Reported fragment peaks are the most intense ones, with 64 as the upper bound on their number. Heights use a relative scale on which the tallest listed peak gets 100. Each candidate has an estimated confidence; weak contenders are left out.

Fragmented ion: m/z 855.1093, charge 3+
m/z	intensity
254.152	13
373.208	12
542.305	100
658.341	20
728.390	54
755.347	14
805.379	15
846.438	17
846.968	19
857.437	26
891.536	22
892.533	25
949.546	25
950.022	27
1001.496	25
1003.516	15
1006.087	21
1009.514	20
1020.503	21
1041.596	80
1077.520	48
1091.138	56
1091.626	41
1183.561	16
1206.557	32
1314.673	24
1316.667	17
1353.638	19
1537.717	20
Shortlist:
1. ASITLTPQTLALFEGYEWPGNVR - 0.90
Modified residues: none | Molecular formula: C118H179N29O35 | Calculated monoisotopic mass: 2562.3118 Da | Share of listed intensity explained: 41% | Bond coverage: 9 of 22 | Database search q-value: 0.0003 | Order not fixed by the main ion series: A1-T4, L5-L10, A11-L12, P19-R23
Fragment assignments: 254.152 b3-H2O+ | 373.208 b4+ | 542.305 y5+ | 728.390 y6+ | 857.437 y7+ | 1020.503 y8+ | 1077.520 y9+ | 1206.557 y10+ | 1353.638 y11+ | 1537.717 y13+

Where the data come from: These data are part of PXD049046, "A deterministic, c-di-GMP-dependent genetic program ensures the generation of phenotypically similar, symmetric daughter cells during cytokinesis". The biological material was derived from Myxococcus xanthus. Sample details: material: cells; treatment: biotin 100 µM and cephalexin 35 µg/ml; time: 4 h; medium: 1% CTT liquid medium; extract: streptavidin enrichment of biotinylated proteins, on-bead tryptic digest. Enzyme used for proteolysis: trypsin. Mass spectrometer Orbitrap Exploris 480, fragmentation HCD.